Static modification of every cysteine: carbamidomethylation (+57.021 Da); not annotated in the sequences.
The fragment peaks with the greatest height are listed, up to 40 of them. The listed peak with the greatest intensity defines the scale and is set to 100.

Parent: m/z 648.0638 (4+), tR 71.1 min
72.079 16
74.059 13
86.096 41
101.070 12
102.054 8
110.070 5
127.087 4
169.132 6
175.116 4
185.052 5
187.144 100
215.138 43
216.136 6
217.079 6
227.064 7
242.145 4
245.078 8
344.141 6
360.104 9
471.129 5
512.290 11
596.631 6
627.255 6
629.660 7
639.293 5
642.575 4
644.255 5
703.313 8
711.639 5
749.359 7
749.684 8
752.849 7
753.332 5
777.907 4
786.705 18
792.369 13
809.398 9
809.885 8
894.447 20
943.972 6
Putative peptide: TLEDEDVGIIVM[Oxidation]HEHDLDHLSR (0.90)
Modifications: oxidation on M12
Formula: C109H173N31O40S
Share of listed intensity explained: 75%
Cleavages seen: 9 of 21
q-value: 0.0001
Protein match: A-type ATP synthase subunit F (atpF, I3R1D0)
Location: 44-65
Protein's organism: Haloferax mediterranei
Precursor neutral mass: 2588.226 Da
Order taken from the database: T1-L2, D4-D6, G8-I9, M12-D18, H19-S21
Fragment assignments:
72.079 16 immonium V
74.059 13 a1
86.096 41 immonium L/I
101.070 12 unassigned
102.054 8 immonium E
110.070 5 immonium H
127.087 4 unassigned
169.132 6 unassigned
175.116 4 y1
185.052 5 unassigned
187.144 100 a2
215.138 43 b2
216.136 6 unassigned
217.079 6 unassigned
227.064 7 int. ED-H2O
242.145 4 unassigned
245.078 8 int. ED
344.141 6 int. EDV
360.104 9 int. DED
471.129 5 unassigned
512.290 11 y4
596.631 6 y15^3
627.255 6 unassigned
629.660 7 y16^3
639.293 5 unassigned
642.575 4 unassigned
644.255 5 unassigned
703.313 8 y11^2
711.639 5 unassigned
749.359 7 y19^3
749.684 8 unassigned
752.849 7 y12^2
753.332 5 unassigned
777.907 4 unassigned
786.705 18 unassigned
792.369 13 y20^3
809.398 9 y13^2
809.885 8 unassigned
894.447 20 y15^2
943.972 6 y16^2

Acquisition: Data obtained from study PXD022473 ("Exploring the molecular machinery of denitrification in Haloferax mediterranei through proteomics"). Sample origin: Haloferax mediterranei ATCC 33500. Sample conditions: strain: R-4 (ATCC 33500); material: membrane fraction (detergent micelles); genotype: wild type; treatment: anaerobic with 50 mM nitrate (denitrifying); time: 6 days anaerobic incubation; medium: 20% salt water with 0.5% yeast extract; extract: Triton X-100 solubilised membrane proteins; method: reversed-phase peptide LC, positive ESI QTOF, Auto MS/MS. Enzymatic digestion was performed using trypsin. Acquired with CID fragmentation.